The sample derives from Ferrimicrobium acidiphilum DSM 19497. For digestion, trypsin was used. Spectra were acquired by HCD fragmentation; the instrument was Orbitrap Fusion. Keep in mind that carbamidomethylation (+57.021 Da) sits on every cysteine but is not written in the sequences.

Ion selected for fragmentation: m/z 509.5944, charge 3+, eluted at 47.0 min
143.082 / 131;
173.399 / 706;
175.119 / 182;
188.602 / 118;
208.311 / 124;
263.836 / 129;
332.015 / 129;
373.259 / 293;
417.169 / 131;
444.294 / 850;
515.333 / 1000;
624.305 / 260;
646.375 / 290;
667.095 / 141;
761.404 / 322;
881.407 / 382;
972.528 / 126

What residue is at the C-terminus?
R (arginine).

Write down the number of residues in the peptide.
It contains 14 residues.

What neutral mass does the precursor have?
In daltons, 1525.761, from (m/z − 1.00728) × 3.

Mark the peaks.
mz,ion
175.12,y1
373.26,y3
444.29,y4
515.33,y5
646.38,y6
761.40,y7
624.31,b5
881.41,b8
143.08,internal AA

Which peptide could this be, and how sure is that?
FTDLFAADMAAVVR - high, 99%